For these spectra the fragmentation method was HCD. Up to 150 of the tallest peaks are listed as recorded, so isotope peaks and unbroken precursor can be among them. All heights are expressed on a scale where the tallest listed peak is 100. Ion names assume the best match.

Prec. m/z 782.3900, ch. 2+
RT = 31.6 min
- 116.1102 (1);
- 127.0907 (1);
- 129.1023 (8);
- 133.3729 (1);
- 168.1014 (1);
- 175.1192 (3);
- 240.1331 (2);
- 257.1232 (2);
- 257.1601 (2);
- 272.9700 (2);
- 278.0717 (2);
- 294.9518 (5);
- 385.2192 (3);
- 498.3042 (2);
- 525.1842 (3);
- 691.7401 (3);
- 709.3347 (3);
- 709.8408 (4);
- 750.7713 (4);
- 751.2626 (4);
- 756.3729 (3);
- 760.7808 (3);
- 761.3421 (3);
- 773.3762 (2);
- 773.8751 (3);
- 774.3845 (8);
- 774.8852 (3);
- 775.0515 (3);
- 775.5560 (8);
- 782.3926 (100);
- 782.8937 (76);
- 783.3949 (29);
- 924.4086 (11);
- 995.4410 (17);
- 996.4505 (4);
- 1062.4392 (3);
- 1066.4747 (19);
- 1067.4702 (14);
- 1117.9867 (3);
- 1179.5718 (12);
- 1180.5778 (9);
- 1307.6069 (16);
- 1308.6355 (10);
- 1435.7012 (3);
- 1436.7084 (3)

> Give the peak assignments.
p 2+ = 782.39; p 2+ isotope = 782.89; p 2+ 2nd isotope = 783.39; y9 = 1066.47; y8 = 995.44; y11 = 1307.61; y9 isotope = 1067.47; y10 = 1179.57; y7 = 924.41; y10 isotope = 1180.58; y12-NH3 2+ = 709.84; y8 isotope = 996.45; y6 = 761.34; y12 isotope = 1436.71; p-NH3 2+ = 773.88; y12 = 1435.70; y12-H2O 2+ = 709.33; y1 = 175.12; b3 = 385.22; b2-NH3 = 240.13; p-H2O 2+ = 773.38; b4 = 498.30; b2 = 257.16; int QQ = 257.12

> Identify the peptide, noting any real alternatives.
KQQLAAYQEEAER, 0.99

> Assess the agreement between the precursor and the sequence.
The calculated m/z equals 782.3917; accordingly, the error equals -2.2 ppm.

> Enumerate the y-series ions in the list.
y1, y6, y7, y8, y9, y10, y11 and y12.